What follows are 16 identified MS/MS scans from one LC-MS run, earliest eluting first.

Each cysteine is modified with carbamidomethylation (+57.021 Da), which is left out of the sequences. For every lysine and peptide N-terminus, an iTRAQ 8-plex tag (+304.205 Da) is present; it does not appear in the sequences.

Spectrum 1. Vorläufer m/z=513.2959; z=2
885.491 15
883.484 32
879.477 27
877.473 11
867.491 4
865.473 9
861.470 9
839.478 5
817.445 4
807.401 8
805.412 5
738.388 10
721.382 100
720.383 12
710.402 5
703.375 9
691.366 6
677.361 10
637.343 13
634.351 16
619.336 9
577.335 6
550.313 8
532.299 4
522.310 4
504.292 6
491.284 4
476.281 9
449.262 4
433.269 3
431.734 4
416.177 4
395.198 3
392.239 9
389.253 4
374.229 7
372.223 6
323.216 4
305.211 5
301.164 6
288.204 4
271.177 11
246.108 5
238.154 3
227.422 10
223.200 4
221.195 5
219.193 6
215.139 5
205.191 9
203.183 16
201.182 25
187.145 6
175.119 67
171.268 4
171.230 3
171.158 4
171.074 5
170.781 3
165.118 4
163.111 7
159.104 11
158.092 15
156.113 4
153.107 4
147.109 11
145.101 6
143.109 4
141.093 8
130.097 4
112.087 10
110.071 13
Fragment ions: 175.119 y1; 288.204 y2; 389.253 y3; 476.281 y4; 577.335 y5; 634.351 y6; 392.239 b1; 449.262 b2; 550.313 b3; 637.343 b4; 738.388 b5; 158.092 y1-NH3; 271.177 y2-NH3; 372.223 y3-NH3; 532.299 b3-H2O; 619.336 b4-H2O; 720.383 b5-H2O; 522.310 a3; 710.402 a5; 504.292 p-H2O++; 246.108 internal GTS; 112.087 Imm-R-NH3; 305.211 cleaved tag
Best hit: SGTSTLR [secure]
Mods: only the fixed ones | Calculated monoisotopic mass: 1024.5820 Da | Cleavages seen: 6 of 6 | Order not shown by the fragments: none

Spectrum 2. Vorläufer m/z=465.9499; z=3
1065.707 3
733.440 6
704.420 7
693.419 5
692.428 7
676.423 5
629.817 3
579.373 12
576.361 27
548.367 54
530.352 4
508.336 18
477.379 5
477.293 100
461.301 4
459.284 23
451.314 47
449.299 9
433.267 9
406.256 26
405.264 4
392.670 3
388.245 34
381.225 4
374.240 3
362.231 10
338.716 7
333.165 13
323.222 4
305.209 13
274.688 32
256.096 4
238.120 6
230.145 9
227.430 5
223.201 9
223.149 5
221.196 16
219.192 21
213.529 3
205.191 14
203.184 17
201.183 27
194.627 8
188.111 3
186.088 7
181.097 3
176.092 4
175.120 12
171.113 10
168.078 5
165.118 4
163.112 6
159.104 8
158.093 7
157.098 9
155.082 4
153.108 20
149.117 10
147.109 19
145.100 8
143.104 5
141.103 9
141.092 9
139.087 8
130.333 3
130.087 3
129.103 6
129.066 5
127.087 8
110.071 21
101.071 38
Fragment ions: 451.314 y1; 548.367 y2; 274.688 y2++; 692.428 y4; 406.256 b1; 477.293 b2; 576.361 b3; 704.420 b4; 459.284 b2-H2O; 449.299 a2; 676.423 a4; 101.071 Imm-Q; 305.209 cleaved tag
Best hit: TAVQGSPK [secure]
Mods: only the fixed ones | Calculated monoisotopic mass: 1394.8343 Da | Cleavages seen: 6 of 7 | Order not shown by the fragments: G5-S6

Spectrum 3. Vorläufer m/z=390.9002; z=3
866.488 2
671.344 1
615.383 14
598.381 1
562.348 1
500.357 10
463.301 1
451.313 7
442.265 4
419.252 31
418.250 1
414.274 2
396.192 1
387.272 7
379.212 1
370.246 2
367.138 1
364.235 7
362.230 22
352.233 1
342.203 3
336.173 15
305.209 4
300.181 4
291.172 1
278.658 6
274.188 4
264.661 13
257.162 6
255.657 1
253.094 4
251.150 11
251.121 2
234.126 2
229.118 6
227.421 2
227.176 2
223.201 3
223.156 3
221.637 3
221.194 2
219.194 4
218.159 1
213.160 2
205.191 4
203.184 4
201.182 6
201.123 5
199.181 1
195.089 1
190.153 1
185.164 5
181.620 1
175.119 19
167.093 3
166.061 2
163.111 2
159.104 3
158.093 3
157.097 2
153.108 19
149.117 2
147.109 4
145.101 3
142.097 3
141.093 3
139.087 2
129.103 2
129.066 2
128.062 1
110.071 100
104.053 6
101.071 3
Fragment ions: 175.119 y1; 274.188 y2; 387.272 y3; 500.357 y4; 615.383 y5; 362.230 b1; 419.252 b2; 278.658 b3++; 671.344 b4; 336.173 b4++; 158.093 y1-NH3; 257.162 y2-NH3; 370.246 y3-NH3; 167.093 internal GH-CO; 185.164 internal LV-CO; 195.089 internal GH; 199.181 internal IL-CO; 201.123 internal DI-CO; 213.160 internal LV; 227.176 internal IL; 229.118 internal DI; 253.094 internal HD; 342.203 internal DIL; 110.071 Imm-H
Best hit: GGHDILVR [secure]
Mods: only the fixed ones | Calculated monoisotopic mass: 1169.6824 Da | Cleavages seen: 7 of 7 | Order not shown by the fragments: none

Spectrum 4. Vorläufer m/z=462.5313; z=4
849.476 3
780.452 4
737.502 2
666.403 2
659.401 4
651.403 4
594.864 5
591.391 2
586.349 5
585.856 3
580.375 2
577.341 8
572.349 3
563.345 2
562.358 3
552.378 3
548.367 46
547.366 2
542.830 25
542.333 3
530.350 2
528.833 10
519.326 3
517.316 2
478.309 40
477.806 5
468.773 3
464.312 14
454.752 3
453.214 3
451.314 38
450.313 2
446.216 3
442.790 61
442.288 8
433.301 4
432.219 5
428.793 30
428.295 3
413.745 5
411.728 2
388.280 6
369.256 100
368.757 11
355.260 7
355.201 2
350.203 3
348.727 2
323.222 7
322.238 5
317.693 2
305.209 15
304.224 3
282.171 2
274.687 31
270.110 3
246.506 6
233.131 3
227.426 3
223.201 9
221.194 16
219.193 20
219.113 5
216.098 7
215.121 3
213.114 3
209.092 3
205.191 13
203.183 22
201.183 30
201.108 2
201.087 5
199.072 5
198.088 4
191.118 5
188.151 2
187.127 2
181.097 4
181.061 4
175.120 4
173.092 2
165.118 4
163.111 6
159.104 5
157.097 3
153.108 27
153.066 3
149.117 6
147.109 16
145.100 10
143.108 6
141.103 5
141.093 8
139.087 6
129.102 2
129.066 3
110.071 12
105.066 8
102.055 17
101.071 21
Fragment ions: 451.314 y1; 548.367 y2; 274.687 y2++; 737.502 b1; 369.256 b1++; 442.790 b2++; 478.309 b3++; 542.830 b4++; 586.349 b5++; 433.301 y1-H2O; 659.401 y3-NH3; 577.341 b5-H2O++; 101.071 Imm-Q; 102.055 Imm-E; 305.209 cleaved tag
Best hit: KFAESQPK [secure]
Mods: only the fixed ones | Calculated monoisotopic mass: 1846.1081 Da | Cleavages seen: 7 of 7 | Order not shown by the fragments: none

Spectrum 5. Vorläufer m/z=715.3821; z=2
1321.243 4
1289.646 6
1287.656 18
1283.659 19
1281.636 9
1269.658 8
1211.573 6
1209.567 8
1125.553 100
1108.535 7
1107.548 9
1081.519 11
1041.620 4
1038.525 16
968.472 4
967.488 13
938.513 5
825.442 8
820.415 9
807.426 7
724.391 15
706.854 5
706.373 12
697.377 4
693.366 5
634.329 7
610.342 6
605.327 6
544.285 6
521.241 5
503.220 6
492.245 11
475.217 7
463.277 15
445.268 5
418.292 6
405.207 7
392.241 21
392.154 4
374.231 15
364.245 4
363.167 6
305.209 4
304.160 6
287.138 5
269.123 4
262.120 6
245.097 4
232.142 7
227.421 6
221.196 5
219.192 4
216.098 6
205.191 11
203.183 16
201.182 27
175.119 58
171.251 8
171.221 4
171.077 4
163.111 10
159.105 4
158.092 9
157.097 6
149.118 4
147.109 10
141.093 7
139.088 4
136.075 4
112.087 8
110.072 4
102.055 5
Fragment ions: 175.119 y1; 304.160 y2; 405.207 y3; 492.245 y4; 605.327 y5; 706.373 y6; 820.415 y7; 967.488 y8; 1038.525 y9; 392.241 b1; 463.277 b2; 610.342 b3; 724.391 b4; 825.442 b5; 938.513 b6; 158.092 y1-NH3; 287.138 y2-NH3; 475.217 y4-NH3; 445.268 b2-H2O; 807.426 b5-H2O; 364.245 a1; 363.167 internal FNT; 102.055 Imm-E; 112.087 Imm-R-NH3
Best hit: SAFNTISTER [secure]
Mods: only the fixed ones | Calculated monoisotopic mass: 1428.7516 Da | Cleavages seen: 9 of 9 | Order not shown by the fragments: none

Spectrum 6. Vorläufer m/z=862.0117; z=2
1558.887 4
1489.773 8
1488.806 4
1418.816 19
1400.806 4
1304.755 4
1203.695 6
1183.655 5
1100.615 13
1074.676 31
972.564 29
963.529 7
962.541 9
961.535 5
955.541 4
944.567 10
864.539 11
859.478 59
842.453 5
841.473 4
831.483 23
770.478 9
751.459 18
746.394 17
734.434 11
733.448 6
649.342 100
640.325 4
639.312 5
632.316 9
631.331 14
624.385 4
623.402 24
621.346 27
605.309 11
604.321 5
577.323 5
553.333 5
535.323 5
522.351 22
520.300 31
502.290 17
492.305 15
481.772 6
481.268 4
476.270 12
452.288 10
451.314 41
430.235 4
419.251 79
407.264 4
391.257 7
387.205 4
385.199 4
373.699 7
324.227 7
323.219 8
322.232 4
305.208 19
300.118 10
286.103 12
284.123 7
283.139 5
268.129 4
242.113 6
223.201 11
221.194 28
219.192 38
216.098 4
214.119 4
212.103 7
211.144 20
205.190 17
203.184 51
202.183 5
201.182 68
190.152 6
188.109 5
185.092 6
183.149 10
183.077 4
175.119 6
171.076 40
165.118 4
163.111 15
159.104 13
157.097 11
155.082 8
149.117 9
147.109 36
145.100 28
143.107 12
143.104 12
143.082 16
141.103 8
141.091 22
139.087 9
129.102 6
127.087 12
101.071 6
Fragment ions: 451.314 y1; 522.351 y2; 623.402 y3; 751.459 y4; 864.539 y5; 1074.676 y7; 1304.755 y9; 419.251 b1; 520.300 b2; 649.342 b3; 746.394 b4; 859.478 b5; 972.564 b6; 1100.615 b7; 733.448 y4-H2O; 734.434 y4-NH3; 502.290 b2-H2O; 631.331 b3-H2O; 632.316 b3-NH3; 841.473 b5-H2O; 842.453 b5-NH3; 955.541 b6-NH3; 1183.655 b8-H2O; 391.257 a1; 492.305 a2; 621.346 a3; 831.483 a5; 944.567 a6; 183.149 internal PL-CO; 211.144 internal PL; 324.227 internal PLI; 553.333 internal PLIQT; 101.071 Imm-Q; 305.208 cleaved tag
Best hit: NTEPLIQTAK [secure]
Mods: only the fixed ones | Calculated monoisotopic mass: 1722.0137 Da | Cleavages seen: 9 of 9 | Order not shown by the fragments: none

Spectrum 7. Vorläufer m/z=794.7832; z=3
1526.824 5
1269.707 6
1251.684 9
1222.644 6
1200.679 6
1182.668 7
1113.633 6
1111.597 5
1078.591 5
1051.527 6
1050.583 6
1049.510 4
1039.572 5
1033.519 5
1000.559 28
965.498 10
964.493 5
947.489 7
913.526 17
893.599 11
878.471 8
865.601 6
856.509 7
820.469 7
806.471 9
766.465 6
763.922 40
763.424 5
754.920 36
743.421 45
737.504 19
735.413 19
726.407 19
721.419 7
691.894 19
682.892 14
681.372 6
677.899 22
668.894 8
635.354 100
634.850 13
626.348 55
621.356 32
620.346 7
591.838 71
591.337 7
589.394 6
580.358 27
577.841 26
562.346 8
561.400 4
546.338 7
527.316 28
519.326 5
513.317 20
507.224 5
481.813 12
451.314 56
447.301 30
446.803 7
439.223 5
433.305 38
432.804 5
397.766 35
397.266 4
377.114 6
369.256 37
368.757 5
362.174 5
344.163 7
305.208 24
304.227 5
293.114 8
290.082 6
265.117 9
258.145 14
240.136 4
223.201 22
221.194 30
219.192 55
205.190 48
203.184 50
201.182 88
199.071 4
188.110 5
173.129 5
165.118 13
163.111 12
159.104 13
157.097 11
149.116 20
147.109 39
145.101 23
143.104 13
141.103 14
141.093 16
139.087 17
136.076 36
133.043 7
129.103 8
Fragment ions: 451.314 y1; 580.358 y2; 743.421 y3; 856.509 y4; 913.526 y5; 1000.559 y6; 1113.633 y7; 1200.679 y8; 737.504 b1; 369.256 b1++; 397.766 b2++; 893.599 b3; 447.301 b3++; 527.316 b4++; 1182.668 b5; 591.838 b5++; 1269.707 b6; 635.354 b6++; 691.894 b7++; 735.413 b8++; 1526.824 b9; 763.922 b9++; 820.469 b10++; 433.305 y1-H2O; 562.346 y2-H2O; 726.407 y3-NH3; 1251.684 b6-H2O; 626.348 b6-H2O++; 682.892 b7-H2O++; 754.920 b9-H2O++; 865.601 a3; 129.103 internal GV-CO; 157.097 internal GV; 258.145 internal ISG; 290.082 internal CE; 133.043 Imm-C(cam); 136.076 Imm-Y; 305.208 cleaved tag
Best hit: KGVCESISGIYEK [secure]
Mods: only the fixed ones | Calculated monoisotopic mass: 2381.3393 Da | Cleavages seen: 12 of 12 | Order not shown by the fragments: none

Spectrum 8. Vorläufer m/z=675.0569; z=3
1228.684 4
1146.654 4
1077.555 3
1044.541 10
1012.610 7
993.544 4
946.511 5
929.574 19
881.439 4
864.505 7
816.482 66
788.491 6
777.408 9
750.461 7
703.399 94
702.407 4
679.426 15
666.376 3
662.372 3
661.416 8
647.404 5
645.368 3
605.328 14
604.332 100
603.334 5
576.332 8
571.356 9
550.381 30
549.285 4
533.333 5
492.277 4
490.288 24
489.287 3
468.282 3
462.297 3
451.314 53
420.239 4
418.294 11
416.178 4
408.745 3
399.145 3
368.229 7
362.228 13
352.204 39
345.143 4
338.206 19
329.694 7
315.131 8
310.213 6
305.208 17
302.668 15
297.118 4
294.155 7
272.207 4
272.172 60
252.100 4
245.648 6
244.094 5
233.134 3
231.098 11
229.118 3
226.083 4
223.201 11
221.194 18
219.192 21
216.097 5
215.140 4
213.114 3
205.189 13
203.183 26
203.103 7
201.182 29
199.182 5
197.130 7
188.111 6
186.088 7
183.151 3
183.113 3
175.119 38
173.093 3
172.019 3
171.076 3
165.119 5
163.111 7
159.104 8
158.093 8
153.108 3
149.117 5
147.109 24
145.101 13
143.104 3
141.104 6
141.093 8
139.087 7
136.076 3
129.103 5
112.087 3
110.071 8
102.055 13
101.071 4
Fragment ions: 451.314 y1; 550.381 y2; 679.426 y3; 750.461 y4; 864.505 y5; 993.544 y6; 362.228 b1; 490.288 b2; 604.332 b3; 703.399 b4; 816.482 b5; 929.574 b6; 661.416 y3-H2O; 1077.555 y7-NH3; 1012.610 b7-H2O; 462.297 a2; 576.332 a3; 788.491 a5; 416.178 internal TENA; 101.071 Imm-Q; 102.055 Imm-E
Best hit: GQNVLLTENAEVK [secure]
Mods: only the fixed ones | Calculated monoisotopic mass: 2022.1571 Da | Cleavages seen: 12 of 12 | Order not shown by the fragments: none

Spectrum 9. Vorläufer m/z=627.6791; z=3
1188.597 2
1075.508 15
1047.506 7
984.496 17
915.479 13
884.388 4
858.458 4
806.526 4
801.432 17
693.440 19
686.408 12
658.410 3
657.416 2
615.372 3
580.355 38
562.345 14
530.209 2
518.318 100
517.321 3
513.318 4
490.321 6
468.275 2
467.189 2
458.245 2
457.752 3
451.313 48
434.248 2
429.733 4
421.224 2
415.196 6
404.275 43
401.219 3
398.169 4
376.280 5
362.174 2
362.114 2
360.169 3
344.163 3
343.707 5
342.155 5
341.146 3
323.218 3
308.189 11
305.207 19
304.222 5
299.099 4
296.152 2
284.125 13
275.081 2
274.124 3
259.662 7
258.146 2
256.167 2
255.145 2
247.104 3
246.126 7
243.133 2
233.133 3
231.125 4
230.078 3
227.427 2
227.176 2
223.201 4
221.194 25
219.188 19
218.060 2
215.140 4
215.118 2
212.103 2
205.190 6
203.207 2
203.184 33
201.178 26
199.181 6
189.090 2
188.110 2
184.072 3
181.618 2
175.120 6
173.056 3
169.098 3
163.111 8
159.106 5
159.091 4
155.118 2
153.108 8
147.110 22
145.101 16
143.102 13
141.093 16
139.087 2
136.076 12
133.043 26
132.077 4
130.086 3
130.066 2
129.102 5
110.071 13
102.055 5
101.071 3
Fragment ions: 451.313 y1; 580.355 y2; 693.440 y3; 806.526 y4; 404.275 b1; 518.318 b2; 615.372 b3; 686.408 b4; 801.432 b5; 858.458 b6; 915.479 b7; 1075.508 b8; 1188.597 b9; 562.345 y2-H2O; 376.280 a1; 490.321 a2; 658.410 a4; 1047.506 a8; 230.078 internal DGG; 284.125 internal PAD; 341.146 internal PADG; 102.055 Imm-E; 133.043 Imm-C(cam)
Best hit: VNPADGGCLLEK [secure]
Mods: only the fixed ones | Calculated monoisotopic mass: 1880.0287 Da | Cleavages seen: 11 of 11 | Order not shown by the fragments: none

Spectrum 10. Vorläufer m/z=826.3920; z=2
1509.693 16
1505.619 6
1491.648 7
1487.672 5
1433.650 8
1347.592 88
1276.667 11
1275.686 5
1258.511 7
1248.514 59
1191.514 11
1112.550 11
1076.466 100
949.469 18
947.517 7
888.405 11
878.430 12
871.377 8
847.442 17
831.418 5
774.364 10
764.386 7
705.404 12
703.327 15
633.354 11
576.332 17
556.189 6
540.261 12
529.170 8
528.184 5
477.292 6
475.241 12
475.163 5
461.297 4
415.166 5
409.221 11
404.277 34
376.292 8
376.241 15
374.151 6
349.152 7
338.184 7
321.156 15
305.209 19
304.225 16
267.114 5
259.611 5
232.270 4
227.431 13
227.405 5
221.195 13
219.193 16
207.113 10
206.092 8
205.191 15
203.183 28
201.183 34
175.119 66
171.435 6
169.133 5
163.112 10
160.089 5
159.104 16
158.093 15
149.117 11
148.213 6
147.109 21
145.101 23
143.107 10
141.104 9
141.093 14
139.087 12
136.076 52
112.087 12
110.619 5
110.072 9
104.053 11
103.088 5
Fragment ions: 175.119 y1; 338.184 y2; 409.221 y3; 540.261 y4; 703.327 y5; 774.364 y6; 888.405 y7; 1076.466 y9; 1191.514 y10; 1248.514 y11; 404.277 b1; 461.297 b2; 576.332 b3; 633.354 b4; 764.386 b5; 878.430 b6; 949.469 b7; 1112.550 b8; 158.093 y1-NH3; 321.156 y2-NH3; 871.377 y7-NH3; 376.292 a1; 349.152 internal NAY; 374.151 internal GMNA; 104.053 Imm-M; 112.087 Imm-R-NH3; 136.076 Imm-Y
Best hit: VGDGMNAYMAYR [secure]
Mods: only the fixed ones | Calculated monoisotopic mass: 1650.7801 Da | Cleavages seen: 11 of 11 | Order not shown by the fragments: none

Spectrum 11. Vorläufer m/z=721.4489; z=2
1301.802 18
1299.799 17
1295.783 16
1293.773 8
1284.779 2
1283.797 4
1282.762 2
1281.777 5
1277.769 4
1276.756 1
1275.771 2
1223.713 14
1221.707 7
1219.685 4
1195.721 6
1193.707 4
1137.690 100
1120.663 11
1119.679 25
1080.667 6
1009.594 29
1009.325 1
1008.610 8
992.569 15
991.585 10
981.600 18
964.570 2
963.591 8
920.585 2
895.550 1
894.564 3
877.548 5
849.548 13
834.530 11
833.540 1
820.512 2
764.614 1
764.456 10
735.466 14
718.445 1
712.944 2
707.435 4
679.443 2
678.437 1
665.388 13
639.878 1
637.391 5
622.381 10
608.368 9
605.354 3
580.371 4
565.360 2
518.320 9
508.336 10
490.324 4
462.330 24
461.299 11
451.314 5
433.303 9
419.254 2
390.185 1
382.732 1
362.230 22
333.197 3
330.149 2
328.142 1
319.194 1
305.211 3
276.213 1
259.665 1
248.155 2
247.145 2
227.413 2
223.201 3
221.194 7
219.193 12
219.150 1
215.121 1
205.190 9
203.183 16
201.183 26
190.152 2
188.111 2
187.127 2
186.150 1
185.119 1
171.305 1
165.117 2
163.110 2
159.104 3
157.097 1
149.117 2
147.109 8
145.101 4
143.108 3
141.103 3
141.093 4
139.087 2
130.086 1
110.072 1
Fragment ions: 451.314 y1; 565.360 y2; 678.437 y3; 1080.667 y7; 362.230 b1; 419.254 b2; 518.320 b3; 665.388 b4; 764.456 b5; 877.548 b6; 991.585 b7; 433.303 y1-H2O; 490.324 a3; 637.391 a4; 849.548 a6; 963.591 a7; 712.944 p-NH3++; 305.211 cleaved tag
Best hit: GGVFVLNK [probable]
Mods: only the fixed ones | Calculated monoisotopic mass: 1440.8914 Da | Cleavages seen: 7 of 7 | Order not shown by the fragments: none

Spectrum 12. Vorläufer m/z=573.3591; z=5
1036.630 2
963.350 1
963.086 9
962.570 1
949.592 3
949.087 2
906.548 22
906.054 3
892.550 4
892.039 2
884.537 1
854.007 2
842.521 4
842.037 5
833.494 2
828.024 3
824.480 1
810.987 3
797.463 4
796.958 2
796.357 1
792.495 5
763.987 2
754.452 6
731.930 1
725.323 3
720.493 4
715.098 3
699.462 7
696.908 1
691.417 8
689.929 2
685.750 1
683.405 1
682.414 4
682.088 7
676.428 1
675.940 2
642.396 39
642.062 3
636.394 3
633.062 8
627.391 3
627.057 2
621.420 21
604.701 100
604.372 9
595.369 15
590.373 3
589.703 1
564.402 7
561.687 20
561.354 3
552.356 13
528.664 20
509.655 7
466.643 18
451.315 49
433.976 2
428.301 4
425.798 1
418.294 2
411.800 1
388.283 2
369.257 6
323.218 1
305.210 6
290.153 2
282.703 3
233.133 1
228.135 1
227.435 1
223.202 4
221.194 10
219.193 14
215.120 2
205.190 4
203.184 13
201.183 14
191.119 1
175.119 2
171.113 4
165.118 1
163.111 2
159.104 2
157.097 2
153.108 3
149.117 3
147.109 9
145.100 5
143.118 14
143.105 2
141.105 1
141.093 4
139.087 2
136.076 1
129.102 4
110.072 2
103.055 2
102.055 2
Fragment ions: 451.315 y1; 564.402 y2; 282.703 y2++; 621.420 y3; 720.493 y4; 369.257 b1++; 425.798 b2++; 428.301 b3+++; 699.462 b4++; 466.643 b4+++; 763.987 b5++; 509.655 b5+++; 792.495 b6++; 528.664 b6+++; 842.037 b7++; 561.687 b7+++; 906.548 b8++; 604.701 b8+++; 963.086 b9++; 642.396 b9+++; 1036.630 b10++; 691.417 b10+++; 715.098 b11+++; 129.102 internal GV-CO; 143.118 internal AV-CO; 157.097 internal GV; 171.113 internal AV; 228.135 internal AVG; 102.055 Imm-E; 305.210 cleaved tag
Best hit: KLKDEGVELFAVGIK [secure]
Mods: only the fixed ones | Calculated monoisotopic mass: 2861.7665 Da | Cleavages seen: 14 of 14 | Order not shown by the fragments: none

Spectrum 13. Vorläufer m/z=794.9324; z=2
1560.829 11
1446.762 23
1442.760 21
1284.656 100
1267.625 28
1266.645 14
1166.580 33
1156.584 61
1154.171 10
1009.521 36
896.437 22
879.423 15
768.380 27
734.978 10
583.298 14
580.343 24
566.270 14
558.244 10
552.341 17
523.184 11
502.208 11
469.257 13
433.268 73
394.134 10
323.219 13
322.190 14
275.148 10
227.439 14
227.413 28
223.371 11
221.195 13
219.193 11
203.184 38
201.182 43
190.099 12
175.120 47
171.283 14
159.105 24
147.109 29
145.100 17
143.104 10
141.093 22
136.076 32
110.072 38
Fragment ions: 175.120 y1; 322.190 y2; 469.257 y3; 583.298 y4; 768.380 y6; 896.437 y7; 1009.521 y8; 1156.584 y9; 433.268 b1; 580.343 b2; 566.270 y4-NH3; 879.423 y7-NH3; 552.341 a2
Best hit: QFLQGQNFFR [secure]
Mods: only the fixed ones | Calculated monoisotopic mass: 1587.8465 Da | Cleavages seen: 8 of 9 | Order not shown by the fragments: G5-Q6

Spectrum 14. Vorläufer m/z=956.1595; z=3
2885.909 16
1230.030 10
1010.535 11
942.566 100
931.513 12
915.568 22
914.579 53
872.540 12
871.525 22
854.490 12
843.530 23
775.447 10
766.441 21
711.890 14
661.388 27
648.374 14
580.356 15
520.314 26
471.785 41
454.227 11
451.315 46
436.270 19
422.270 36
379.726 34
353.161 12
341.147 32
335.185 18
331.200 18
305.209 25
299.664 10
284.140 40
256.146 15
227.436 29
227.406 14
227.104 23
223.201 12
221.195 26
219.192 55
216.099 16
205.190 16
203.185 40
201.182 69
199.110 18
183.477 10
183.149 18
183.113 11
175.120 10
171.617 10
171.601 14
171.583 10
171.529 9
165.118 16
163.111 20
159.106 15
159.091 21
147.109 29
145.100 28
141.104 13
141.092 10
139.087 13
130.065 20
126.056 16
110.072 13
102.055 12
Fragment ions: 451.315 y1; 580.356 y2; 766.441 y3; 661.388 b3; 331.200 b3++; 379.726 b4++; 871.525 b5; 436.270 b5++; 942.566 b6; 471.785 b6++; 520.314 b7++; 854.490 b5-NH3; 711.890 b10-H2O++; 843.530 a5; 102.055 Imm-E; 159.091 Imm-W
Best hit: RAEPLAPWSQVEGMEDWEK [probable]
Mods: only the fixed ones | Calculated monoisotopic mass: 2865.4581 Da | Cleavages seen: 8 of 18 | Order not shown by the fragments: R1-E3, W8-D16

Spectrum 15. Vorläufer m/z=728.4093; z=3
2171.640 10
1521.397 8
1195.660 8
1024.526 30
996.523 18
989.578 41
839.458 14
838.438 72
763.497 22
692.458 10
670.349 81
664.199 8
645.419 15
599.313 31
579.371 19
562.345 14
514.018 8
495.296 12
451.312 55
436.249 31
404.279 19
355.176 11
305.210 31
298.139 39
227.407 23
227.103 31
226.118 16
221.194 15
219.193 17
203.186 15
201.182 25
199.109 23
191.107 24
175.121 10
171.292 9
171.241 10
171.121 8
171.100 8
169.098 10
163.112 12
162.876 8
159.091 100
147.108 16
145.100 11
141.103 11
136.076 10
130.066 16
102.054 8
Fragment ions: 451.312 y1; 579.371 y2; 692.458 y3; 763.497 y4; 989.578 y6; 495.296 y6++; 436.249 b1; 599.313 b2; 670.349 b3; 838.438 b5; 1024.526 b6; 562.345 y2-NH3; 996.523 a6; 141.103 internal AP-CO; 169.098 internal AP; 227.103 internal PE; 298.139 internal APE; 355.176 internal PAW; 102.054 Imm-E; 136.076 Imm-Y; 159.091 Imm-W; 305.210 cleaved tag
Best hit: MYAPAWVAPEALQK [secure]
Mods: only the fixed ones | Calculated monoisotopic mass: 2182.2070 Da | Cleavages seen: 10 of 13 | Order not shown by the fragments: P4-A5, V7-A8, P9-E10

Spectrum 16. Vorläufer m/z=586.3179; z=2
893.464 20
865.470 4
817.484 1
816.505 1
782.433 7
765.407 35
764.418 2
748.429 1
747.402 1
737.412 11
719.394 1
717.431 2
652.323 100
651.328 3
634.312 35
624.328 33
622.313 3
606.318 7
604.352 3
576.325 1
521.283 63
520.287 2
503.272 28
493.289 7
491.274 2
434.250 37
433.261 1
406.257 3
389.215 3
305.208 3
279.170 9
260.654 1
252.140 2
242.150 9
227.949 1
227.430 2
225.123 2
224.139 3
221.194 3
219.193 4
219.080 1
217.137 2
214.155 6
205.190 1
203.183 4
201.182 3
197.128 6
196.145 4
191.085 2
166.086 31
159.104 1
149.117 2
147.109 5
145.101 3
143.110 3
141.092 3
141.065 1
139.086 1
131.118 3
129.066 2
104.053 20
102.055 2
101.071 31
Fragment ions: 166.086 y1; 279.170 y2; 434.250 b1; 521.283 b2; 652.323 b3; 765.407 b4; 893.464 b5; 389.215 y3-H2O; 503.272 b2-H2O; 634.312 b3-H2O; 747.402 b4-H2O; 406.257 a1; 493.289 a2; 624.328 a3; 737.412 a4; 865.470 a5; 191.085 internal SM-CO; 214.155 internal IQ-CO; 219.080 internal SM; 242.150 internal IQ; 101.071 Imm-Q; 102.055 Imm-E; 104.053 Imm-M; 305.208 cleaved tag
Best hit: ESMIQLF [secure]
Mods: only the fixed ones | Calculated monoisotopic mass: 1170.6262 Da | Cleavages seen: 6 of 6 | Order not shown by the fragments: none

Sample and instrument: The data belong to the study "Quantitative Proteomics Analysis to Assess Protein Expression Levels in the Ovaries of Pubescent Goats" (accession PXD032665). The sample comes from Capra hircus. Experimental condition: strain: Anhui white goat; material: ovary; itraq mix: prepubertal and pubertal ovaries. Enzymatic digestion was performed using trypsin. The measurements were made on Q Exactive HF.